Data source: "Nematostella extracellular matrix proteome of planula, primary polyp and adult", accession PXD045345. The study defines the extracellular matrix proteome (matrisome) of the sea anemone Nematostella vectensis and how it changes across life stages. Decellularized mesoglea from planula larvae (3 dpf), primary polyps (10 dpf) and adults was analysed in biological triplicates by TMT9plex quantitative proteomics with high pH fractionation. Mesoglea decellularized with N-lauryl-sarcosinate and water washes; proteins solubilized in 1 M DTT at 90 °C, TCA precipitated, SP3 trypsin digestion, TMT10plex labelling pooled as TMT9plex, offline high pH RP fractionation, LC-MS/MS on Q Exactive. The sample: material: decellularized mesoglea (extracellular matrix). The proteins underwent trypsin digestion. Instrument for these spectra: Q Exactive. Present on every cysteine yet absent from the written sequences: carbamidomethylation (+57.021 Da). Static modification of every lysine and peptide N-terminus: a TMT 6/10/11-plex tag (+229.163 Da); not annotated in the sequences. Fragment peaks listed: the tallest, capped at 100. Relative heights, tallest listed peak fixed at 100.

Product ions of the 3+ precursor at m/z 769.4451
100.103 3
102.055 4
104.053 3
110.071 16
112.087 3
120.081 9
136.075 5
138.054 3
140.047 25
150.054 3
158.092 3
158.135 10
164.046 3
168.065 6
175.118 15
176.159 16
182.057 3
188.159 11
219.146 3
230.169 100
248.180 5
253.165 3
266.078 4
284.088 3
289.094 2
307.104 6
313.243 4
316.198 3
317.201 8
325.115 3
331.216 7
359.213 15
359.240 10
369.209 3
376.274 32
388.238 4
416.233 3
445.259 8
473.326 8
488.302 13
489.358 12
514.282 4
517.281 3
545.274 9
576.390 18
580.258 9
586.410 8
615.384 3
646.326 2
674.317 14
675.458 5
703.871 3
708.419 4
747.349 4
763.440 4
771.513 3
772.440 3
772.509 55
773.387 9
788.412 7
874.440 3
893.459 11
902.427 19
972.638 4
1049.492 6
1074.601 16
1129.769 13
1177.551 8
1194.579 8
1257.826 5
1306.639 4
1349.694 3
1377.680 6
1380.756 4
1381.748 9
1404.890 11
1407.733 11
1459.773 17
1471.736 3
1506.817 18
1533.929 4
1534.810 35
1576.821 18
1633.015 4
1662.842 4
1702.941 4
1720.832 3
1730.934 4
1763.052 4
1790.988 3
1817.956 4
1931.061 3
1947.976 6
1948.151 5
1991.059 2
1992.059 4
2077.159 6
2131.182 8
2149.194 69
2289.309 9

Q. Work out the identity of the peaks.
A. y1+ +K (376.274) | y2+ +L (489.358) | y3+ +S (576.390) | y4+ +V (675.458) | y5+ +P (772.509) | y6+ +K (1129.769) | y7+ +Q (1257.826) | y8+ +F (1404.890) | y9+ +E (1533.929) | y10+ +V (1633.015) | b1+ +E (359.213) | b2+ +G (416.233) | b3+ +E (545.274) | b4+ +E (674.317) | b5+ +V (773.387) | b6+ +E (902.427) | b7+ +F (1049.492) | b8+ +Q (1177.551) | b9+ +K (1534.810) | b11+ +PV (1730.934) | b12+ +S (1817.956) | b13+ +L (1931.061) | a1+ (331.216) | a2+ (388.238) | a3+ (517.281) | a4+ (646.326) | a9+ (1506.817) | a11+ (1702.941) | precursor-H2O+++ (763.440) | imm(E) (102.055) | imm(F) (120.081) | whole tag (230.169)

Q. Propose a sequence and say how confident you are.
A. EGEEVEFQKPVSLK
Est. probability: 99%